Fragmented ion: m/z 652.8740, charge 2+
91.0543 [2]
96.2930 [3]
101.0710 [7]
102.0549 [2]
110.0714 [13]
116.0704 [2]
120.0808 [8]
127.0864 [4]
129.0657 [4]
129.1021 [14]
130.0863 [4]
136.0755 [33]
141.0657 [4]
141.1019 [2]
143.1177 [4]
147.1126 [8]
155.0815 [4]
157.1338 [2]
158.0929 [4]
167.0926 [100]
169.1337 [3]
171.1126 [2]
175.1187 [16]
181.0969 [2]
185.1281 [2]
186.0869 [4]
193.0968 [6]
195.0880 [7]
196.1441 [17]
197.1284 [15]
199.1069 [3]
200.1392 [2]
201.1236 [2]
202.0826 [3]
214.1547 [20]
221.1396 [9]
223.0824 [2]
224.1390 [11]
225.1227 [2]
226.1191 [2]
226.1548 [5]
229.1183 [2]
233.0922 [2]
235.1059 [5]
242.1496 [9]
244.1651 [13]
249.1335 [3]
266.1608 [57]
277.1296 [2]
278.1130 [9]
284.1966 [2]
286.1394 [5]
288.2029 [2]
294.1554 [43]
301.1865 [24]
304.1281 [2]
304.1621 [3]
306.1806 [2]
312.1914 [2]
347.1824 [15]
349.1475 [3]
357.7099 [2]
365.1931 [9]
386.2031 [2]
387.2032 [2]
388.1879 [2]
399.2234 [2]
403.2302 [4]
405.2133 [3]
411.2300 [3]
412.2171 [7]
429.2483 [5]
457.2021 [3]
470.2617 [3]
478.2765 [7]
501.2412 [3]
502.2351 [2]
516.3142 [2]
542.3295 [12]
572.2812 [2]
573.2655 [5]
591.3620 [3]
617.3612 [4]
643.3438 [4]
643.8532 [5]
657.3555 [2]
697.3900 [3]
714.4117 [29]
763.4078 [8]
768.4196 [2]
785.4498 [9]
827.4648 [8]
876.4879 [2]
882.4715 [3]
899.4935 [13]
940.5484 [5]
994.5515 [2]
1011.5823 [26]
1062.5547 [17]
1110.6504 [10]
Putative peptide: (+57.02)-HVAILGDLQGPK
Match confidence: 45%
Other contenders: H(+57.02)VAILGDLQGPK - 45%
The fragments leave the site open.
From protein: Pyruvate kinase II (pykA, P21599)
Protein positions: 64-75
Fragment ions for the leading candidate:
167.0926 → a1+
266.1608 → a2+
294.1554 → b2+
1011.5823 → y10+
301.1865 → y3+
214.1547 → int LQ-CO
347.1824 → b3-H2O+
129.1021 → y1-H2O+
110.0714 → immonium H
244.1651 → y2+
542.3295 → y5+
1110.6504 → y11+
365.1931 → b3+
242.1496 → int LQ
763.4078 → b7+
147.1126 → y1+
827.4648 → y8+
195.0880 → b1+
478.2765 → b4+
412.2171 → y4-NH3+
101.0710 → immonium Q
226.1548 → y2-H2O+
429.2483 → y4+
940.5484 → y9+
286.1394 → int LGD
143.1177 → int VA-CO
127.0864 → int GP-CO
130.0863 → y1-NH3+
158.0929 → int QG-CO
155.0815 → int GP
186.0869 → int QG
591.3620 → b5+
185.1281 → int AI
657.3555 → y6+
201.1236 → int DL-CO
171.1126 → int VA
284.1966 → int VAI
399.2234 → int ILGD
229.1183 → int DL
994.5515 → y10-NH3+
876.4879 → b8+
157.1338 → int AI-CO

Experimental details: The sample was sourced from Escherichia coli. The proteins had been digested by trypsin. Which instrument and fragmentation? Q Exactive and HCD.